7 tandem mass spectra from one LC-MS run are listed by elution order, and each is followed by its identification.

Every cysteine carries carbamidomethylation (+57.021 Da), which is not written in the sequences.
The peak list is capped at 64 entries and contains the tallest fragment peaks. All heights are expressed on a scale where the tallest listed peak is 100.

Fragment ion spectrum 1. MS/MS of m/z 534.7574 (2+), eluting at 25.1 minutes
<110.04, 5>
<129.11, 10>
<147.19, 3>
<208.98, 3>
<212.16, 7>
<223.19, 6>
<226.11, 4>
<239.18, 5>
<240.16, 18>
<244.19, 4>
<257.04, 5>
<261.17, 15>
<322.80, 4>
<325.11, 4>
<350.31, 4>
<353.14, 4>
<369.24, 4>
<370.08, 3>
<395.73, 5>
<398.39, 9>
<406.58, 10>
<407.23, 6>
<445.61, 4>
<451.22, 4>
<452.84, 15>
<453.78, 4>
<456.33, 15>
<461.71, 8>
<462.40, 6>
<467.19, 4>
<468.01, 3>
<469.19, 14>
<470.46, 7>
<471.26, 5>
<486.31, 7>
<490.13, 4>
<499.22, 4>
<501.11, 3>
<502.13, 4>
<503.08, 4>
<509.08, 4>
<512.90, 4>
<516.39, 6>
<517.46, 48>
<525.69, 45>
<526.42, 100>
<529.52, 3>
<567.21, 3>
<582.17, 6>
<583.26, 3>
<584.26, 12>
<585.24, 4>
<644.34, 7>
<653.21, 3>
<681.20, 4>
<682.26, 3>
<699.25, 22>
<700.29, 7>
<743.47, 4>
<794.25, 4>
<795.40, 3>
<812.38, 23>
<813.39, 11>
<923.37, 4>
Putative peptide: QQLDDAHNK (0.99)
Mods: none; Formula: C43H69N15O17; Calculated mass: 1067.4996 Da; Precursor error: +0.6 ppm; Intensity explained: 46%; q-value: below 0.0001; Neutral mass: 1067.500 Da; Residues the ladder does not order: A6-H7
Annotation:
<110.04, 5> [imm. H]
<129.11, 10> [y1-H2O]
<147.19, 3> [y1]
<208.98, 3> [unassigned]
<212.16, 7> [unassigned]
<223.19, 6> [unassigned]
<226.11, 4> [unassigned]
<239.18, 5> [b2-H2O]
<240.16, 18> [b2-NH3]
<244.19, 4> [y2-NH3]
<257.04, 5> [b2]
<261.17, 15> [y2]
<322.80, 4> [unassigned]
<325.11, 4> [unassigned]
<350.31, 4> [unassigned]
<353.14, 4> [b3-NH3]
<369.24, 4> [unassigned]
<370.08, 3> [unassigned]
<395.73, 5> [unassigned]
<398.39, 9> [y3 or y7-NH3++]
<406.58, 10> [y7++]
<407.23, 6> [unassigned]
<445.61, 4> [unassigned]
<451.22, 4> [y4-H2O]
<452.84, 15> [b8-H2O++]
<453.78, 4> [unassigned]
<456.33, 15> [unassigned]
<461.71, 8> [unassigned]
<462.40, 6> [unassigned]
<467.19, 4> [b4-H2O]
<468.01, 3> [unassigned]
<469.19, 14> [y4]
<470.46, 7> [unassigned]
<471.26, 5> [unassigned]
<486.31, 7> [unassigned]
<490.13, 4> [unassigned]
<499.22, 4> [unassigned]
<501.11, 3> [unassigned]
<502.13, 4> [unassigned]
<503.08, 4> [unassigned]
<509.08, 4> [unassigned]
<512.90, 4> [unassigned]
<516.39, 6> [unassigned]
<517.46, 48> [unassigned]
<525.69, 45> [p-H2O++]
<526.42, 100> [unassigned]
<529.52, 3> [unassigned]
<567.21, 3> [y5-NH3]
<582.17, 6> [b5-H2O]
<583.26, 3> [unassigned]
<584.26, 12> [y5]
<585.24, 4> [y5 iso1]
<644.34, 7> [unassigned]
<653.21, 3> [b6-H2O]
<681.20, 4> [y6-H2O]
<682.26, 3> [unassigned]
<699.25, 22> [y6]
<700.29, 7> [y6 iso1]
<743.47, 4> [unassigned]
<794.25, 4> [unassigned]
<795.40, 3> [unassigned]
<812.38, 23> [y7]
<813.39, 11> [y7 iso1]
<923.37, 4> [y8-NH3]

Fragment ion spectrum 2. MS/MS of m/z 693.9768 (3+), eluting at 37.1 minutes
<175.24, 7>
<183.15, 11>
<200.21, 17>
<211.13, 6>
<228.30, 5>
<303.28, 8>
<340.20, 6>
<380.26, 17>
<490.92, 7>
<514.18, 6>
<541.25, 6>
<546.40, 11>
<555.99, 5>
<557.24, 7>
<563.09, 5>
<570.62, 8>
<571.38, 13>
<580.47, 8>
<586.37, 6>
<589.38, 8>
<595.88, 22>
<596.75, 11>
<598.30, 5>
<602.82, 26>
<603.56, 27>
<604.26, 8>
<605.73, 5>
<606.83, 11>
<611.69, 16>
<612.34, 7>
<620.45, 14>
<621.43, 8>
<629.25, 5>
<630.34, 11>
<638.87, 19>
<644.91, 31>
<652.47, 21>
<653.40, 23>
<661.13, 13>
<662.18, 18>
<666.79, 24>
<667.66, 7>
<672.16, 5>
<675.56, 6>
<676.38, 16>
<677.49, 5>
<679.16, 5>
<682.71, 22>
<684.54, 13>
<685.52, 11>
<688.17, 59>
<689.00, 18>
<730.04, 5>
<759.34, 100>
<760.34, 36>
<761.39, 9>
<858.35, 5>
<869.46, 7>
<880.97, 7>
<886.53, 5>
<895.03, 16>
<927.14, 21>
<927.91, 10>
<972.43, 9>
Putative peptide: QVDSEHM[Oxidation]HQNVPTEEQR (0.99)
Mods: oxidation on M7; Formula: C83H130N28O33S; Calculated mass: 2078.9076 Da; Precursor error: +0.5 ppm; Intensity explained: 40%; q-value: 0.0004; Neutral mass: 2078.909 Da; Residues the ladder does not order: Q1-V2, S4-H8, T13-E15
Annotation:
<175.24, 7> [y1]
<183.15, 11> [unassigned]
<200.21, 17> [a2]
<211.13, 6> [b2-NH3]
<228.30, 5> [b2]
<303.28, 8> [y2]
<340.20, 6> [unassigned]
<380.26, 17> [y6++]
<490.92, 7> [b8++]
<514.18, 6> [unassigned]
<541.25, 6> [b5-H2O]
<546.40, 11> [unassigned]
<555.99, 5> [unassigned]
<557.24, 7> [unassigned]
<563.09, 5> [unassigned]
<570.62, 8> [unassigned]
<571.38, 13> [unassigned]
<580.47, 8> [unassigned]
<586.37, 6> [unassigned]
<589.38, 8> [unassigned]
<595.88, 22> [unassigned]
<596.75, 11> [unassigned]
<598.30, 5> [unassigned]
<602.82, 26> [b10-H2O++]
<603.56, 27> [unassigned]
<604.26, 8> [unassigned]
<605.73, 5> [unassigned]
<606.83, 11> [unassigned]
<611.69, 16> [b10++]
<612.34, 7> [unassigned]
<620.45, 14> [unassigned]
<621.43, 8> [unassigned]
<629.25, 5> [unassigned]
<630.34, 11> [unassigned]
<638.87, 19> [unassigned]
<644.91, 31> [unassigned]
<652.47, 21> [b11-H2O++]
<653.40, 23> [unassigned]
<661.13, 13> [unassigned]
<662.18, 18> [y5]
<666.79, 24> [unassigned]
<667.66, 7> [unassigned]
<672.16, 5> [unassigned]
<675.56, 6> [unassigned]
<676.38, 16> [unassigned]
<677.49, 5> [unassigned]
<679.16, 5> [unassigned]
<682.71, 22> [unassigned]
<684.54, 13> [unassigned]
<685.52, 11> [unassigned]
<688.17, 59> [p-H2O+++]
<689.00, 18> [unassigned]
<730.04, 5> [unassigned]
<759.34, 100> [y6]
<760.34, 36> [unassigned]
<761.39, 9> [unassigned]
<858.35, 5> [y7]
<869.46, 7> [y14++]
<880.97, 7> [unassigned]
<886.53, 5> [unassigned]
<895.03, 16> [unassigned]
<927.14, 21> [y15++]
<927.91, 10> [unassigned]
<972.43, 9> [y8]

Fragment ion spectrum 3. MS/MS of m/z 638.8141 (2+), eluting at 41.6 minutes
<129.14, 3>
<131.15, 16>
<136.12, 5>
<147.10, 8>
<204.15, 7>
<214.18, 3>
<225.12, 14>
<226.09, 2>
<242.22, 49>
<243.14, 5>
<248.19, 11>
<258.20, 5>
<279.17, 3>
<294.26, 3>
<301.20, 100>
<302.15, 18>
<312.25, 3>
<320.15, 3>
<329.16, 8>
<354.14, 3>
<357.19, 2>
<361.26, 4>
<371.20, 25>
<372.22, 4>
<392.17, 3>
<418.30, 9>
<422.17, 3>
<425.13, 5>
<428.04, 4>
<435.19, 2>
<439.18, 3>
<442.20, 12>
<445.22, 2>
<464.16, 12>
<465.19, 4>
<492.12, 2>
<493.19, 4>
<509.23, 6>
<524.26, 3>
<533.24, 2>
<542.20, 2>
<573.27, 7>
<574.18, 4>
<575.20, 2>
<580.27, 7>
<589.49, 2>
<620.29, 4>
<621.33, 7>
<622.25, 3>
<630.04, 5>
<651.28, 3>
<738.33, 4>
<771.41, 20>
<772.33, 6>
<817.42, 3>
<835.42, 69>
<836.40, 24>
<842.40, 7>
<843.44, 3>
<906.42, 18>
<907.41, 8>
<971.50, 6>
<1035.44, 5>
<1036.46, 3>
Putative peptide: LQEAPSAASQM[Oxidation]K (0.99)
Mods: oxidation on M11; Formula: C52H89N15O20S; Calculated mass: 1275.6129 Da; Precursor error: +0.6 ppm; Intensity explained: 48%; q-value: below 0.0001; Neutral mass: 1275.614 Da; Residues the ladder does not order: L1-Q2
Annotation:
<129.14, 3> [y1-H2O]
<131.15, 16> [unassigned]
<136.12, 5> [unassigned]
<147.10, 8> [y1]
<204.15, 7> [unassigned]
<214.18, 3> [a2]
<225.12, 14> [b2-NH3]
<226.09, 2> [unassigned]
<242.22, 49> [b2]
<243.14, 5> [unassigned]
<248.19, 11> [unassigned]
<258.20, 5> [unassigned]
<279.17, 3> [unassigned]
<294.26, 3> [y2]
<301.20, 100> [unassigned]
<302.15, 18> [unassigned]
<312.25, 3> [unassigned]
<320.15, 3> [unassigned]
<329.16, 8> [unassigned]
<354.14, 3> [b3-NH3]
<357.19, 2> [unassigned]
<361.26, 4> [unassigned]
<371.20, 25> [b3]
<372.22, 4> [b3 iso1]
<392.17, 3> [unassigned]
<418.30, 9> [y8++]
<422.17, 3> [y3]
<425.13, 5> [b4-NH3]
<428.04, 4> [unassigned]
<435.19, 2> [unassigned]
<439.18, 3> [unassigned]
<442.20, 12> [b4]
<445.22, 2> [unassigned]
<464.16, 12> [unassigned]
<465.19, 4> [unassigned]
<492.12, 2> [unassigned]
<493.19, 4> [unassigned]
<509.23, 6> [y4]
<524.26, 3> [unassigned]
<533.24, 2> [unassigned]
<542.20, 2> [unassigned]
<573.27, 7> [unassigned]
<574.18, 4> [unassigned]
<575.20, 2> [unassigned]
<580.27, 7> [y5]
<589.49, 2> [unassigned]
<620.29, 4> [unassigned]
<621.33, 7> [unassigned]
<622.25, 3> [unassigned]
<630.04, 5> [unassigned]
<651.28, 3> [y6]
<738.33, 4> [y7]
<771.41, 20> [unassigned]
<772.33, 6> [unassigned]
<817.42, 3> [y8-H2O]
<835.42, 69> [y8]
<836.40, 24> [y8 iso1]
<842.40, 7> [unassigned]
<843.44, 3> [unassigned]
<906.42, 18> [y9]
<907.41, 8> [y9 iso1]
<971.50, 6> [unassigned]
<1035.44, 5> [y10]
<1036.46, 3> [y10 iso1]

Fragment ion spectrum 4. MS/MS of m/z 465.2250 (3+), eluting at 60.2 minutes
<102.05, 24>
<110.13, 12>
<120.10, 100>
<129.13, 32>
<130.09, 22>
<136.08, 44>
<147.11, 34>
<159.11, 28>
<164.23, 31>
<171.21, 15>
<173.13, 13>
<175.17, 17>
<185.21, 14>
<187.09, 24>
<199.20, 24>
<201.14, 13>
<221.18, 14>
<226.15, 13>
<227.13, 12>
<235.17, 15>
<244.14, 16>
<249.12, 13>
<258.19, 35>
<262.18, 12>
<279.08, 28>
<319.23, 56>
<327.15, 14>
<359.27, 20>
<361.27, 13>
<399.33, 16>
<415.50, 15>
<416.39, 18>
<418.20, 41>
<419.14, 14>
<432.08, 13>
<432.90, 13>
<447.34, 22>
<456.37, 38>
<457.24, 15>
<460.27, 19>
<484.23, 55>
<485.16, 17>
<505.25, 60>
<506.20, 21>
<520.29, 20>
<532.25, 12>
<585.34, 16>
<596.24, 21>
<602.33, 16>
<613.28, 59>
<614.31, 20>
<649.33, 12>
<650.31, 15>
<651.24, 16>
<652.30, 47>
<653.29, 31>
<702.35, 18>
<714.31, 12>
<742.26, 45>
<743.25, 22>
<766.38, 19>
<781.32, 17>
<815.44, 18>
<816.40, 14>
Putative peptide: RTPEEEFSVGDK (0.99)
Mods: none; Formula: C59H92N16O23; Calculated mass: 1392.6521 Da; Precursor error: +0.8 ppm; Intensity explained: 50%; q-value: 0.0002; Neutral mass: 1392.653 Da; Residues the ladder does not order: R1-T2
Annotation:
<102.05, 24> [unassigned]
<110.13, 12> [unassigned]
<120.10, 100> [imm. F]
<129.13, 32> [a1 or y1-H2O]
<130.09, 22> [unassigned]
<136.08, 44> [unassigned]
<147.11, 34> [y1]
<159.11, 28> [unassigned]
<164.23, 31> [unassigned]
<171.21, 15> [unassigned]
<173.13, 13> [unassigned]
<175.17, 17> [unassigned]
<185.21, 14> [unassigned]
<187.09, 24> [unassigned]
<199.20, 24> [unassigned]
<201.14, 13> [unassigned]
<221.18, 14> [unassigned]
<226.15, 13> [unassigned]
<227.13, 12> [unassigned]
<235.17, 15> [unassigned]
<244.14, 16> [y2-H2O]
<249.12, 13> [unassigned]
<258.19, 35> [b2]
<262.18, 12> [y2]
<279.08, 28> [unassigned]
<319.23, 56> [y3]
<327.15, 14> [a3 or y6++]
<359.27, 20> [unassigned]
<361.27, 13> [unassigned]
<399.33, 16> [unassigned]
<415.50, 15> [unassigned]
<416.39, 18> [unassigned]
<418.20, 41> [y4]
<419.14, 14> [y4 iso1]
<432.08, 13> [unassigned]
<432.90, 13> [unassigned]
<447.34, 22> [unassigned]
<456.37, 38> [unassigned]
<457.24, 15> [unassigned]
<460.27, 19> [unassigned]
<484.23, 55> [b4]
<485.16, 17> [b4 iso1]
<505.25, 60> [y5]
<506.20, 21> [y5 iso1]
<520.29, 20> [y9++]
<532.25, 12> [unassigned]
<585.34, 16> [unassigned]
<596.24, 21> [b5-NH3]
<602.33, 16> [unassigned]
<613.28, 59> [b5]
<614.31, 20> [b5 iso1]
<649.33, 12> [unassigned]
<650.31, 15> [unassigned]
<651.24, 16> [unassigned]
<652.30, 47> [y6]
<653.29, 31> [unassigned]
<702.35, 18> [unassigned]
<714.31, 12> [unassigned]
<742.26, 45> [b6]
<743.25, 22> [b6 iso1]
<766.38, 19> [unassigned]
<781.32, 17> [y7]
<815.44, 18> [unassigned]
<816.40, 14> [unassigned]

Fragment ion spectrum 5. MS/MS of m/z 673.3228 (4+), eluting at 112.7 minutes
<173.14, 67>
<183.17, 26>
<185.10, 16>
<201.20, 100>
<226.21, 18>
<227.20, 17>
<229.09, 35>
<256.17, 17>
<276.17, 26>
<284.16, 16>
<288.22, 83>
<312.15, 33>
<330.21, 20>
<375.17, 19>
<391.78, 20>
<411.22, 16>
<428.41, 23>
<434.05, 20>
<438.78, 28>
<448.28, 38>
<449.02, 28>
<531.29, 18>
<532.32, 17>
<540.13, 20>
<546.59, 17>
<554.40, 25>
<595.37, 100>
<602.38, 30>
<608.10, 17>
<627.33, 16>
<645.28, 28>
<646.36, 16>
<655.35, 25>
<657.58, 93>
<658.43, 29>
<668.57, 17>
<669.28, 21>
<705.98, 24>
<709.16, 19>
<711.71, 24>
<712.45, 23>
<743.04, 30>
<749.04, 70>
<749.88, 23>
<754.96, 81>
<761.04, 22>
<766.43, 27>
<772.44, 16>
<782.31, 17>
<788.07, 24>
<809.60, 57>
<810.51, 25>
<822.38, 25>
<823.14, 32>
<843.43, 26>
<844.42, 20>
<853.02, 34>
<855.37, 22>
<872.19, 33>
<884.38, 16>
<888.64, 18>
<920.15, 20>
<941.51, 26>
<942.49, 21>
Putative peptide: EVTVEENNASPHFEPDLHIEDLR (0.99)
Mods: none; Formula: C116H176N32O42; Calculated mass: 2689.2620 Da; Precursor error: +0.0 ppm; Intensity explained: 33%; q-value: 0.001; Neutral mass: 2689.262 Da; Residues the ladder does not order: E1-V2, E5-N8, H12-E14, P15-D16, I19-D21, L22-R23
Annotation:
<173.14, 67> [unassigned]
<183.17, 26> [unassigned]
<185.10, 16> [unassigned]
<201.20, 100> [a2]
<226.21, 18> [unassigned]
<227.20, 17> [unassigned]
<229.09, 35> [b2]
<256.17, 17> [unassigned]
<276.17, 26> [unassigned]
<284.16, 16> [unassigned]
<288.22, 83> [y2]
<312.15, 33> [b3-H2O]
<330.21, 20> [b3]
<375.17, 19> [unassigned]
<391.78, 20> [unassigned]
<411.22, 16> [b4-H2O]
<428.41, 23> [unassigned]
<434.05, 20> [unassigned]
<438.78, 28> [unassigned]
<448.28, 38> [y7++]
<449.02, 28> [unassigned]
<531.29, 18> [unassigned]
<532.32, 17> [unassigned]
<540.13, 20> [y13+++ or b5-H2O]
<546.59, 17> [unassigned]
<554.40, 25> [y9++]
<595.37, 100> [unassigned]
<602.38, 30> [unassigned]
<608.10, 17> [unassigned]
<627.33, 16> [y5-H2O]
<645.28, 28> [y5]
<646.36, 16> [unassigned]
<655.35, 25> [unassigned]
<657.58, 93> [unassigned]
<658.43, 29> [unassigned]
<668.57, 17> [unassigned]
<669.28, 21> [unassigned]
<705.98, 24> [unassigned]
<709.16, 19> [unassigned]
<711.71, 24> [unassigned]
<712.45, 23> [unassigned]
<743.04, 30> [unassigned]
<749.04, 70> [unassigned]
<749.88, 23> [unassigned]
<754.96, 81> [y19+++]
<761.04, 22> [y12++]
<766.43, 27> [unassigned]
<772.44, 16> [unassigned]
<782.31, 17> [y6]
<788.07, 24> [unassigned]
<809.60, 57> [y13++]
<810.51, 25> [unassigned]
<822.38, 25> [unassigned]
<823.14, 32> [unassigned]
<843.43, 26> [unassigned]
<844.42, 20> [unassigned]
<853.02, 34> [y14++]
<855.37, 22> [unassigned]
<872.19, 33> [unassigned]
<884.38, 16> [unassigned]
<888.64, 18> [y15++]
<920.15, 20> [unassigned]
<941.51, 26> [unassigned]
<942.49, 21> [unassigned]

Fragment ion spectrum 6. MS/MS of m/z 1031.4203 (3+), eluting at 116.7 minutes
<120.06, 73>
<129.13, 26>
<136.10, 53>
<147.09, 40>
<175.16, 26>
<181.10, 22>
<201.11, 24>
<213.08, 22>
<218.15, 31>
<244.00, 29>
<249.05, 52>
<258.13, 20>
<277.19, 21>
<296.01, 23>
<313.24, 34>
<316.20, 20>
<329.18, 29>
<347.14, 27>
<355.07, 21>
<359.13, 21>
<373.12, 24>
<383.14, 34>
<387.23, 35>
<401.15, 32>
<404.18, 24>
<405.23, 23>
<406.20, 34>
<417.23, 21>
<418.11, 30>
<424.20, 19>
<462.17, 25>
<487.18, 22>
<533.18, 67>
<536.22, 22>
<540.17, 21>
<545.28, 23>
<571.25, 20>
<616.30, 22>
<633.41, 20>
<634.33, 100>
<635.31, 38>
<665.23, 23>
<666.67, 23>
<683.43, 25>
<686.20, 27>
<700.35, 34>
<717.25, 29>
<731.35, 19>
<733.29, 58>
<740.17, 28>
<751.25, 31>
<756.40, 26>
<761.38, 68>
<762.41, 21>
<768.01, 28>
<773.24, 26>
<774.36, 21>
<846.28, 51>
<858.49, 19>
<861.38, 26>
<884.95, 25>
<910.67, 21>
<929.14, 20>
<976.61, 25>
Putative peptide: ECDPDTQEDQNFICSYNNEVTGEEAK (0.90)
Mods: only the fixed ones; Formula: C125H186N34O54S2; Calculated mass: 3091.2295 Da; Precursor error: +3.1 ppm; Intensity explained: 33%; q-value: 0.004; Neutral mass: 3091.239 Da; Residues the ladder does not order: E1-Q7, E8-I13, C14-E19, G22-E23
Annotation:
<120.06, 73> [imm. F]
<129.13, 26> [unassigned]
<136.10, 53> [imm. Y]
<147.09, 40> [y1]
<175.16, 26> [unassigned]
<181.10, 22> [unassigned]
<201.11, 24> [y2-NH3]
<213.08, 22> [unassigned]
<218.15, 31> [y2]
<244.00, 29> [unassigned]
<249.05, 52> [unassigned]
<258.13, 20> [unassigned]
<277.19, 21> [unassigned]
<296.01, 23> [unassigned]
<313.24, 34> [unassigned]
<316.20, 20> [unassigned]
<329.18, 29> [y3-H2O]
<347.14, 27> [y3]
<355.07, 21> [unassigned]
<359.13, 21> [unassigned]
<373.12, 24> [unassigned]
<383.14, 34> [unassigned]
<387.23, 35> [unassigned]
<401.15, 32> [unassigned]
<404.18, 24> [unassigned]
<405.23, 23> [unassigned]
<406.20, 34> [unassigned]
<417.23, 21> [unassigned]
<418.11, 30> [unassigned]
<424.20, 19> [unassigned]
<462.17, 25> [unassigned]
<487.18, 22> [unassigned]
<533.18, 67> [y5]
<536.22, 22> [unassigned]
<540.17, 21> [unassigned]
<545.28, 23> [unassigned]
<571.25, 20> [unassigned]
<616.30, 22> [y6-H2O]
<633.41, 20> [unassigned]
<634.33, 100> [y6]
<635.31, 38> [y6 iso1]
<665.23, 23> [unassigned]
<666.67, 23> [unassigned]
<683.43, 25> [unassigned]
<686.20, 27> [unassigned]
<700.35, 34> [unassigned]
<717.25, 29> [unassigned]
<731.35, 19> [unassigned]
<733.29, 58> [y7]
<740.17, 28> [unassigned]
<751.25, 31> [y13++]
<756.40, 26> [unassigned]
<761.38, 68> [unassigned]
<762.41, 21> [unassigned]
<768.01, 28> [unassigned]
<773.24, 26> [unassigned]
<774.36, 21> [unassigned]
<846.28, 51> [b7]
<858.49, 19> [unassigned]
<861.38, 26> [unassigned]
<884.95, 25> [unassigned]
<910.67, 21> [unassigned]
<929.14, 20> [unassigned]
<976.61, 25> [unassigned]

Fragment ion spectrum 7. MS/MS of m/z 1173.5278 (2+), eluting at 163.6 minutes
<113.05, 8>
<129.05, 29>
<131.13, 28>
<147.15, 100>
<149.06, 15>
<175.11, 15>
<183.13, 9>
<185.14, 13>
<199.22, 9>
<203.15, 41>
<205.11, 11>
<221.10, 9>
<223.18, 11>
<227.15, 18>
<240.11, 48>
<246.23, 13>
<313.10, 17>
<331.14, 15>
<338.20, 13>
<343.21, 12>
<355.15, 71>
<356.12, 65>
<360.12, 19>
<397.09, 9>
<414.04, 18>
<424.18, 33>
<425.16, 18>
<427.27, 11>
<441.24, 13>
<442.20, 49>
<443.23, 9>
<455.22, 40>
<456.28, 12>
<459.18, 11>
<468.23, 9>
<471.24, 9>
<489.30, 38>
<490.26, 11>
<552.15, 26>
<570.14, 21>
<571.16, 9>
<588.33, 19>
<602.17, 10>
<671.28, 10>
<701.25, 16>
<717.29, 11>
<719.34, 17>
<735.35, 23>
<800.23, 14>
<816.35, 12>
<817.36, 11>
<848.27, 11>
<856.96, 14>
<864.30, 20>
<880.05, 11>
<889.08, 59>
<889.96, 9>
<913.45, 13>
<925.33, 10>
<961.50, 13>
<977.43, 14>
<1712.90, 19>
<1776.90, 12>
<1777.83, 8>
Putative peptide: [Gln->pyro-Glu]-QQDSQPEEVMDVLEM[Oxidation]VENVK (0.85); alternatively [Gln->pyro-Glu]-QQDSQPEEVM[Oxidation]DVLEMVENVK (0.10)
Mods: cyclisation to pyroglutamate on the N-terminus and oxidation on M15; Formula: C97H156N24O39S2; Calculated mass: 2345.0403 Da; Precursor error: +0.3 ppm; Intensity explained: 54%; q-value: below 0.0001; Neutral mass: 2345.041 Da; Residues the ladder does not order: Q1-Q2, P6-E8, V9-V12
Annotation, taking the likeliest candidate:
<113.05, 8> [unassigned]
<129.05, 29> [y1-H2O]
<131.13, 28> [unassigned]
<147.15, 100> [y1]
<149.06, 15> [unassigned]
<175.11, 15> [unassigned]
<183.13, 9> [unassigned]
<185.14, 13> [unassigned]
<199.22, 9> [unassigned]
<203.15, 41> [unassigned]
<205.11, 11> [unassigned]
<221.10, 9> [unassigned]
<223.18, 11> [b2-NH3]
<227.15, 18> [unassigned]
<240.11, 48> [b2]
<246.23, 13> [y2]
<313.10, 17> [unassigned]
<331.14, 15> [unassigned]
<338.20, 13> [b3-NH3]
<343.21, 12> [y3-NH3]
<355.15, 71> [b3]
<356.12, 65> [unassigned]
<360.12, 19> [y3]
<397.09, 9> [unassigned]
<414.04, 18> [unassigned]
<424.18, 33> [b4-H2O]
<425.16, 18> [unassigned]
<427.27, 11> [unassigned]
<441.24, 13> [unassigned]
<442.20, 49> [b4]
<443.23, 9> [b4 iso1]
<455.22, 40> [unassigned]
<456.28, 12> [unassigned]
<459.18, 11> [unassigned]
<468.23, 9> [unassigned]
<471.24, 9> [y4-H2O]
<489.30, 38> [y4]
<490.26, 11> [y4 iso1]
<552.15, 26> [b5-H2O]
<570.14, 21> [b5]
<571.16, 9> [b5 iso1]
<588.33, 19> [y5]
<602.17, 10> [unassigned]
<671.28, 10> [unassigned]
<701.25, 16> [unassigned]
<717.29, 11> [y6-H2O]
<719.34, 17> [unassigned]
<735.35, 23> [y6]
<800.23, 14> [unassigned]
<816.35, 12> [unassigned]
<817.36, 11> [unassigned]
<848.27, 11> [unassigned]
<856.96, 14> [unassigned]
<864.30, 20> [y7]
<880.05, 11> [unassigned]
<889.08, 59> [y15++]
<889.96, 9> [unassigned]
<913.45, 13> [unassigned]
<925.33, 10> [b8]
<961.50, 13> [unassigned]
<977.43, 14> [y8]
<1712.90, 19> [unassigned]
<1776.90, 12> [y15]
<1777.83, 8> [y15 iso1]

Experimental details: The sample was digested using trypsin. Fragmentation method: HCD. Expect fragment mass errors of up to 0.5 m/z.